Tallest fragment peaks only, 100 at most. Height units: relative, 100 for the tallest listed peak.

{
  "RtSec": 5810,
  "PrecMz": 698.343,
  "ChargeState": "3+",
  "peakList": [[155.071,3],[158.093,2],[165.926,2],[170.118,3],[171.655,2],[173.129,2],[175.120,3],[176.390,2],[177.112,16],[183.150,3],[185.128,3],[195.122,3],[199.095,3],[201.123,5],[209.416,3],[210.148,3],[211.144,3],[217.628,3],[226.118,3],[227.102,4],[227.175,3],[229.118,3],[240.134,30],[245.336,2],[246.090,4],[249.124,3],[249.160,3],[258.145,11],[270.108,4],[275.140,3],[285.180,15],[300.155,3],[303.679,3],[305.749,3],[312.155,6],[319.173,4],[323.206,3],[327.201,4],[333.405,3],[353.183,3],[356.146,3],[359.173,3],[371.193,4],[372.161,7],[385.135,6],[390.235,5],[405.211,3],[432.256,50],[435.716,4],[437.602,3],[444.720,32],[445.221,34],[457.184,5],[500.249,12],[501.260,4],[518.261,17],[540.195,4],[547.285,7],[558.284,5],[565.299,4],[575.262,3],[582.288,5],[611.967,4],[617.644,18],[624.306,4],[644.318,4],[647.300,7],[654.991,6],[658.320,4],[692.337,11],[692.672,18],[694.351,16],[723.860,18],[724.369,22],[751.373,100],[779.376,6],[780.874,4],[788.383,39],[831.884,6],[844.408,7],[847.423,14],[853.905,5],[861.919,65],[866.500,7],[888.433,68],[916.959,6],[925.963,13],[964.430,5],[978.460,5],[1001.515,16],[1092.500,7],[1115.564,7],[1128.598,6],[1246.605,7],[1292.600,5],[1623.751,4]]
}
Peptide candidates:
  (+42.01)-AEKFESLMNIHGFDLGSR, probability 99%
Modified residues: acetylation on the N-terminus
Monoisotopic mass: 2092.0048 Da
From protein: Mitogen-activated protein kinase 6 (MAPK6, Q16659)
Position in protein: 2-19
Precursor neutral mass: 2092.007 Da
Order not fixed by the main ion series: A1-E2, S6-L7, G16-S17
Explained peaks: 175.120 -> y1; 319.173 -> y3; 432.256 -> y4; 547.285 -> y5; 694.351 -> y6; 751.373 -> y7; 888.433 -> y8; 444.720 -> y8^2; 1001.515 -> y9; 501.260 -> y9^2; 1115.564 -> y10; 558.284 -> y10^2; 1246.605 -> y11; 723.860 -> y13^2; 788.383 -> y14^2; 861.919 -> y15^2; 925.963 -> y16^2; 617.644 -> y16^3; 371.193 -> b3; 518.261 -> b4; 647.300 -> b5; 847.423 -> b7; 978.460 -> b8; 1092.500 -> b9; 158.093 -> y1-NH3; 435.716 -> y8-H2O^2; 779.376 -> y14-H2O^2; 916.959 -> y16-H2O^2; 353.183 -> b3-H2O; 500.249 -> b4-H2O; 692.337 -> precursor-H2O^3; 692.672 -> precursor-NH3^3; 173.129 -> int. SL-CO; 201.123 -> int. SL; 229.118 -> int. DL; 240.134 -> int. EK-H2O; 246.090 -> int. MN; 258.145 -> int. EK; 359.173 -> int. LMN; 405.211 -> int. EKF; 457.184 -> int. HGFD; 445.221 -> y8^2 13C

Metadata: Sample organism: Homo sapiens. The study maps TNF-alpha signaling in A549 human lung carcinoma cells using SILAC-based quantitative proteomics: a phosphoproteome time course, ubiquitin remnant (diGly) profiling after 5 and 15 min TNF-alpha, and temporal pull-downs of the FLAG-TNF receptor signaling complex. A further SILAC pull-down compares the complex after SPATA2 knockdown with control siRNA. Each run holds a mix of SILAC-labelled conditions. SILAC-labelled A549 cells stimulated with TNF-alpha; tryptic digests enriched for phosphopeptides (TiO2) or diGly peptides (anti-K-GG, SCX fractions); FLAG-TNF receptor complex pull-downs separated by SDS-PAGE with in-gel digestion; LC-MS/MS on Q Exactive. Conditions of this sample: strain: A549; material: cells; treatment: TNF-alpha; extract: FLAG-TNF receptor complex pull-down, in-gel digestion; method: SILAC labelling; fraction: 4. The proteins underwent trypsin digestion. Peptide fragmentation: HCD.